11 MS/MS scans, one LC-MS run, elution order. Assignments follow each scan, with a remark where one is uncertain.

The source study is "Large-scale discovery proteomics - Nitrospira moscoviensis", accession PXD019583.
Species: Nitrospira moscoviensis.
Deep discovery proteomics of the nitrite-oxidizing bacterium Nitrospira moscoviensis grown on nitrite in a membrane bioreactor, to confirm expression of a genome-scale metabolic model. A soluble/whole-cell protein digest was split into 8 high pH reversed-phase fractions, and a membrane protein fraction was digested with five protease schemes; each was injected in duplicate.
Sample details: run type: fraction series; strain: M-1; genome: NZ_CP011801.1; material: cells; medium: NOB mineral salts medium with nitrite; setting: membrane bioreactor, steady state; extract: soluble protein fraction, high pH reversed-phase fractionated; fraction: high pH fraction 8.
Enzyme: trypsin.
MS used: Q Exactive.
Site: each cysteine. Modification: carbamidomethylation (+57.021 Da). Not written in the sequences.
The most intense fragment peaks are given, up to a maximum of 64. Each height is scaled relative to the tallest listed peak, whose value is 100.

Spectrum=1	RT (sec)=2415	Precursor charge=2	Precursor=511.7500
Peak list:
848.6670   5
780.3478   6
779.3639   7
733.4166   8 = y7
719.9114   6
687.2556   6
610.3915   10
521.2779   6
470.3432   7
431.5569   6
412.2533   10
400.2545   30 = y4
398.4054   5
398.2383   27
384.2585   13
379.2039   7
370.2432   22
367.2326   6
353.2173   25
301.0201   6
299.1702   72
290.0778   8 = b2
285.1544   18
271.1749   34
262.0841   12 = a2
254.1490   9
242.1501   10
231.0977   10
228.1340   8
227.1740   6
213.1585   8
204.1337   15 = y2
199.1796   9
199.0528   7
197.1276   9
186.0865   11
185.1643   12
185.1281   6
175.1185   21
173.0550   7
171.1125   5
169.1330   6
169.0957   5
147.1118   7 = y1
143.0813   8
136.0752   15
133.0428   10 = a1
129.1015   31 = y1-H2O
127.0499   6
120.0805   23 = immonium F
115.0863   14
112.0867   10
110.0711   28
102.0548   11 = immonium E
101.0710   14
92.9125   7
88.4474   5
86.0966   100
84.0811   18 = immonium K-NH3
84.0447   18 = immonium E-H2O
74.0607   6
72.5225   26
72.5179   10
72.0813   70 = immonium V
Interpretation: CEFSVPVGK 60%

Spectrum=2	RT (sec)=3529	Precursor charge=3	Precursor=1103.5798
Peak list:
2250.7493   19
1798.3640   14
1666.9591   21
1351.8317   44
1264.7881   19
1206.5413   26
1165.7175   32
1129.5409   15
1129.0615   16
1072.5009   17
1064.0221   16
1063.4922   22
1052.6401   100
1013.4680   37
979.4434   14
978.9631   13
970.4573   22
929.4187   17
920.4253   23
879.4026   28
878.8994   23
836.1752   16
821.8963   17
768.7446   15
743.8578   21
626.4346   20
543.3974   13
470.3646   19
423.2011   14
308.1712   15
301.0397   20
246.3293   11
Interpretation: unknown
Seems to contain ions of: HAVDQERPSADLGHQDTVSVLPTVELRPIK, charge 3, m/z 1103.25; its peaks: b3 308.1712, b4 423.2011, y5 626.4346, y9 1052.6401, y12 1351.8317

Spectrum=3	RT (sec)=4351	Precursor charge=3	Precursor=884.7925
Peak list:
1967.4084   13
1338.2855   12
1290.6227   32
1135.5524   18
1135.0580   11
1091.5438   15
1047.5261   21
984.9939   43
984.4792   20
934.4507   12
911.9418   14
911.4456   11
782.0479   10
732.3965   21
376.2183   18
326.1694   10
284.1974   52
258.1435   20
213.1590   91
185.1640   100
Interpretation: unidentified

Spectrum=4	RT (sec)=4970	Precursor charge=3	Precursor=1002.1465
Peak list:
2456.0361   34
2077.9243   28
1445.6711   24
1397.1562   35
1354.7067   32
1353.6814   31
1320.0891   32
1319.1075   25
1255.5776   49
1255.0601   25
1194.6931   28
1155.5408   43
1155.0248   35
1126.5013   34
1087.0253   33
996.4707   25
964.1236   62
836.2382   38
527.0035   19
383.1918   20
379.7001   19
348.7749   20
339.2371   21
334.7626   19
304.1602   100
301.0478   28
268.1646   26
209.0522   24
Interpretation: no reliable match

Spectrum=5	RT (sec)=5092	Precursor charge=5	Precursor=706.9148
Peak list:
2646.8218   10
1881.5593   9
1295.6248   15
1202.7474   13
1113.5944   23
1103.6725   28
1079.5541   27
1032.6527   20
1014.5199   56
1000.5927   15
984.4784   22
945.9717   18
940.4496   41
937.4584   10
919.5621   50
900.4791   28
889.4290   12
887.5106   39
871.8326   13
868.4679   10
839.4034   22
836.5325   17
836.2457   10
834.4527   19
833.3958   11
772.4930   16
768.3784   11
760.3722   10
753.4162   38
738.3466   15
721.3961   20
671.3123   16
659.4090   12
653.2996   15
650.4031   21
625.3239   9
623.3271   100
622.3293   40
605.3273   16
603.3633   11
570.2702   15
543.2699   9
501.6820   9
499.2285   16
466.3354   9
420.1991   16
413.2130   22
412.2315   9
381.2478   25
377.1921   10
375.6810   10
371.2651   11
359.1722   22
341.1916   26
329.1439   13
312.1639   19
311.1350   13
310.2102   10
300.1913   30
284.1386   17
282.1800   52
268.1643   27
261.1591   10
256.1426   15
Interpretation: unknown

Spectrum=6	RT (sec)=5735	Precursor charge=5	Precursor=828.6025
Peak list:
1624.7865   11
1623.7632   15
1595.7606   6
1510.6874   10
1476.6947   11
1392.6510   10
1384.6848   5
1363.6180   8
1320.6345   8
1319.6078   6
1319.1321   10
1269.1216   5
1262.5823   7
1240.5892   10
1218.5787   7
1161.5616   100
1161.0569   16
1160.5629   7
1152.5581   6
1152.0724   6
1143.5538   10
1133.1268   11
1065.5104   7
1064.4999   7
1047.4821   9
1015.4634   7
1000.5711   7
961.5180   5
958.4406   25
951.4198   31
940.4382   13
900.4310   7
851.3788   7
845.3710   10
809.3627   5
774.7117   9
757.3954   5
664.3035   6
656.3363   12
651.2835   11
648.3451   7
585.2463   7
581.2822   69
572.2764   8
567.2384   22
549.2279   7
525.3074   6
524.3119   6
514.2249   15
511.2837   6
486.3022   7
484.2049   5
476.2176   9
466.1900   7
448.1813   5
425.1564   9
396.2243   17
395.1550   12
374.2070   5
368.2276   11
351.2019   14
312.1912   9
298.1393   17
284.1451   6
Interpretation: unidentified
Seems to contain ions of: EGPEATPYLPNAIFTTNPFVRPDDYGIPITAQHHDDK, charge 5, m/z 828.20; its peaks: b5 484.2049, y4 514.2249, y5 651.2835, b8 845.3710, y10 1161.5616, b12 1240.5892

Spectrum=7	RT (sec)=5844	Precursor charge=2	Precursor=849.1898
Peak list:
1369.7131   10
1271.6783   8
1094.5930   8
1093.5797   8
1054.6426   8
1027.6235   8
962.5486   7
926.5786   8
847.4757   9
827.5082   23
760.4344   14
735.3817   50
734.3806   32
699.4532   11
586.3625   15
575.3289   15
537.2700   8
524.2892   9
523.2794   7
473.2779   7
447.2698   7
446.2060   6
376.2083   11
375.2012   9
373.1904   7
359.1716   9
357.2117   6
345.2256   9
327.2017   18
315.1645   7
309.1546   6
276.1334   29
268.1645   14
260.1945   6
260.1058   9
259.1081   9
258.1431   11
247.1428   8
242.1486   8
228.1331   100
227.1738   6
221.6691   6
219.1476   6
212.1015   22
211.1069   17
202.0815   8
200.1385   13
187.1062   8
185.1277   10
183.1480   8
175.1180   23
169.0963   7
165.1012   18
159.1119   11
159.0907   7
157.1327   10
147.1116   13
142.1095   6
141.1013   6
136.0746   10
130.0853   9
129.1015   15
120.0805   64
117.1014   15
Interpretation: not identified
Seems to contain ions of: FQPIHVQPPNIDETVQIIQGLR, charge 3, m/z 848.13; its peaks: y1 175.1180, b2 276.1334, y3 345.2256, y6 699.4532, y7 827.5082, y8 926.5786, y9 1027.6235

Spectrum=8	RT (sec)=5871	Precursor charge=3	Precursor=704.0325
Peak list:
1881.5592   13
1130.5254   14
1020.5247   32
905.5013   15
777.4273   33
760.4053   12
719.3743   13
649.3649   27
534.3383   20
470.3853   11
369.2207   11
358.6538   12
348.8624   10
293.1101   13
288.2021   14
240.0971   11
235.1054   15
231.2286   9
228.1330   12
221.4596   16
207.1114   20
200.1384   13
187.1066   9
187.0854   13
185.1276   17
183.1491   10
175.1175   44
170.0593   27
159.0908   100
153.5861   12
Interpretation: no reliable match

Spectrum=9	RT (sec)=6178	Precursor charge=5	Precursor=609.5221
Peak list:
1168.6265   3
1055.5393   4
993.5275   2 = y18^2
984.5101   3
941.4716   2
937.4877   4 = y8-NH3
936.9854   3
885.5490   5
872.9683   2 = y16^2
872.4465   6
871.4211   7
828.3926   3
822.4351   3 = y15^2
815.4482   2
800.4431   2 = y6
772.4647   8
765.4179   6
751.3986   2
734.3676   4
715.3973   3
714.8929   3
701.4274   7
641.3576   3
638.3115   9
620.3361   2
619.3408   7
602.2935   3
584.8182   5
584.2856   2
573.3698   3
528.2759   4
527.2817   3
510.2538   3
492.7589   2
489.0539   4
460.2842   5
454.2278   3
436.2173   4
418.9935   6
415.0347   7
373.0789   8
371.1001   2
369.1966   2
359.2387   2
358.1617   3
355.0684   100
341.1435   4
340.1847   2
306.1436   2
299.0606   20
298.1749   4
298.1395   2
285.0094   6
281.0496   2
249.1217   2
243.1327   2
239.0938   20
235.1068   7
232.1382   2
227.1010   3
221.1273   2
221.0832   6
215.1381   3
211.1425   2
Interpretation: MPVFFLPPEQLTTSTLSISGPLLDHFR 45%

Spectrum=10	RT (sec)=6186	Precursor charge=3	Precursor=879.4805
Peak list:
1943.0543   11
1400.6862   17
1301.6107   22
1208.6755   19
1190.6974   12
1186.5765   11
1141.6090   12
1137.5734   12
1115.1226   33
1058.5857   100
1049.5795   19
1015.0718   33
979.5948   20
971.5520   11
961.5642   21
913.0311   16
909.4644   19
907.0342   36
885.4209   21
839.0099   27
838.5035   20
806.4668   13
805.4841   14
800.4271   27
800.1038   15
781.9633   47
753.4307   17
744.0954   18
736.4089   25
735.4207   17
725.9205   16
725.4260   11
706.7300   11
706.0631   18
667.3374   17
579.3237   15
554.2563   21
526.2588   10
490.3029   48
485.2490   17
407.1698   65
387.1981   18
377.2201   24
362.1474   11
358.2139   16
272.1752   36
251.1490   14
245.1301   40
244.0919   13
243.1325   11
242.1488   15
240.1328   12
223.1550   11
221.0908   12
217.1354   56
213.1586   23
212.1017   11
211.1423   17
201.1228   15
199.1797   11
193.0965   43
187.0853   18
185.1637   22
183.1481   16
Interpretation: no confident match

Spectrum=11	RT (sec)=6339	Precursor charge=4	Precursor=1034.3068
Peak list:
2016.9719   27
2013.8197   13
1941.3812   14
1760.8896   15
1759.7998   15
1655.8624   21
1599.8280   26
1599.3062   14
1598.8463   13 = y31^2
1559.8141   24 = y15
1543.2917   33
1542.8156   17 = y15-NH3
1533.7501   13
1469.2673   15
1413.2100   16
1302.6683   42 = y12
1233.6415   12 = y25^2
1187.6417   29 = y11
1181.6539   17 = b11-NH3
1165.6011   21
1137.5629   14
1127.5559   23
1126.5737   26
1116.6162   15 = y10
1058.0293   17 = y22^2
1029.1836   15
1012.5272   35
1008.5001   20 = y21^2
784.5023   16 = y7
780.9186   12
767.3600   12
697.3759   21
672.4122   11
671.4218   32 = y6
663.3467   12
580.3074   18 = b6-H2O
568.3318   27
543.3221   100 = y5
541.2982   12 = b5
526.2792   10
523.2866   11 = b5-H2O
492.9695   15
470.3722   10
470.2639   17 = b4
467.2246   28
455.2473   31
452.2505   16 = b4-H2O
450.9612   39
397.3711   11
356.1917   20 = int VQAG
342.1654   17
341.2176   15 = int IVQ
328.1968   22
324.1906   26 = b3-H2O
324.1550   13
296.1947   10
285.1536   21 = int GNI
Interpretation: EIVQAGNIIIFIDELHTLVGAGAAEGSIDASNMLKPALSR 90%
Monoisotopic mass: 4133.1831 Da
Bonds covered: 13 of 39